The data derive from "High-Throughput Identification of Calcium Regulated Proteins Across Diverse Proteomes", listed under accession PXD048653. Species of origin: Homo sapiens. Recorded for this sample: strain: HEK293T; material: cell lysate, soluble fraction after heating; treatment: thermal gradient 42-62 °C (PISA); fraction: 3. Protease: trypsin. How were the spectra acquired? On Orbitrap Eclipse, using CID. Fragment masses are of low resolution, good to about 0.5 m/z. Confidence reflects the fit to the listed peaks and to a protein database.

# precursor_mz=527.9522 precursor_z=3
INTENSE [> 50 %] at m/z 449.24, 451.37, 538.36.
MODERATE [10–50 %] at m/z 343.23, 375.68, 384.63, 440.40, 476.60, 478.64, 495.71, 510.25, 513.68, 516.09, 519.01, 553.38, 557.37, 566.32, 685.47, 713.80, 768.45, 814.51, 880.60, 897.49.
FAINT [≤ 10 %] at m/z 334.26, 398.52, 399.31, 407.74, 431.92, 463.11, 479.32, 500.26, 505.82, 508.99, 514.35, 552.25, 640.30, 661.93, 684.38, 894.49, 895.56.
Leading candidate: [TMTpro]-TM[Oxidation]SQEFSK[TMTpro], very high, 99%
Matched intensity: 63%; Backbone bonds with an ion: 6 of 7; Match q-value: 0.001; Protein match: E3 ubiquitin-protein ligase BRE1A (RNF20, Q5VTR2); Organism: Homo sapiens; Residues whose order the peaks leave open: T1-M2
Peak assignments:
m/z 343.23: y3(2+)
m/z 384.63: b4(2+)
m/z 407.74: y4(2+)
m/z 440.40: b5-H2O(2+)
m/z 449.24: b5(2+)
m/z 451.37: y1
m/z 538.36: y2
m/z 553.38: b2
m/z 557.37: b7-H2O(2+)
m/z 566.32: b7(2+)
m/z 640.30: b3
m/z 685.47: y3
m/z 768.45: b4
m/z 814.51: y4
m/z 897.49: b5